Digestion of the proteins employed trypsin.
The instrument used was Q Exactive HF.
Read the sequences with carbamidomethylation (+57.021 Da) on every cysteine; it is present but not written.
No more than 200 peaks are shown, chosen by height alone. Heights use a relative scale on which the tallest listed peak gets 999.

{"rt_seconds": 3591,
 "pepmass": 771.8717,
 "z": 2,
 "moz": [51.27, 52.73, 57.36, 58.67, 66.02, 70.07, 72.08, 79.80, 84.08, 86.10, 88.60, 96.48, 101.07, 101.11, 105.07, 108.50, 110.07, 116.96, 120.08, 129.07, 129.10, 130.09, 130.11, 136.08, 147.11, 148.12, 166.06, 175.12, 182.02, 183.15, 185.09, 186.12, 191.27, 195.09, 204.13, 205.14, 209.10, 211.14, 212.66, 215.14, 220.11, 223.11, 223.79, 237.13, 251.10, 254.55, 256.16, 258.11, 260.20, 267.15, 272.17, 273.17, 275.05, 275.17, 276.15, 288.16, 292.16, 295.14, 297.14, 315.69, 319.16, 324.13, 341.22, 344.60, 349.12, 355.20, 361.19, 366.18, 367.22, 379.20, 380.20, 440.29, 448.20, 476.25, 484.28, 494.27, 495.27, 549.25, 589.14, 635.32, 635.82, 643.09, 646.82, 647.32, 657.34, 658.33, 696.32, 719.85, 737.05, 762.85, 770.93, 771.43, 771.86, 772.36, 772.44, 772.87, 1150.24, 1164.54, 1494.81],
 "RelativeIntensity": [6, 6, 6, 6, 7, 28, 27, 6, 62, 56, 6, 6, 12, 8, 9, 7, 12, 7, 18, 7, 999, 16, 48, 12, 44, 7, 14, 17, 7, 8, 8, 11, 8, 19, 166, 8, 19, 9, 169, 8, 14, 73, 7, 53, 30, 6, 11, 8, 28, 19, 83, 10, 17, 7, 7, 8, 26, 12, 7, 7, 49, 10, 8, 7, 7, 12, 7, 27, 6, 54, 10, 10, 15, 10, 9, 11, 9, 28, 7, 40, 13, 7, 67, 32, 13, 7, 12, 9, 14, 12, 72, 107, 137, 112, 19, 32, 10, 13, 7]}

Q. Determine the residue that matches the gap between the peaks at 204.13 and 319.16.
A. Difference 115.03, in line with aspartate (D) (residue mass 115.03).

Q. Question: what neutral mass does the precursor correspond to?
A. Neutral mass = 2 × (m/z − 1.00728) = 1541.729 Da.

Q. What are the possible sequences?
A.
* SYKPEELFTEDGK | confident

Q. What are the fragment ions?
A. 70.07 P immonium, 84.08 K-NH3 immonium, 86.10 L/I immonium, 101.11 K immonium, 120.08 F immonium, 129.10 y1-H2O, 130.09 y1-NH3, 130.11 y1-H2O 13C, 136.08 Y immonium, 147.11 y1, 148.12 y1 13C, 186.12 y2-H2O, 204.13 y2, 205.14 y2 13C, 223.11 a2, 251.10 b2, 319.16 y3, 355.20 internal KPE, 361.19 b3-H2O, 379.20 b3, 380.20 b3 13C, 448.20 y4, 476.25 b4, 549.25 y5, 646.82 y11(2+), 647.32 y11(2+) 13C, 696.32 y6, 771.86 parent(2+), 772.36 parent(2+) 13C, 772.87 parent(2+) 13C2, 1164.54 y10

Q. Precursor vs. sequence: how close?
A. theoretical_mz=771.8698; error=+2.5 ppm.

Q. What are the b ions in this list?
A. b2, b3 and b4.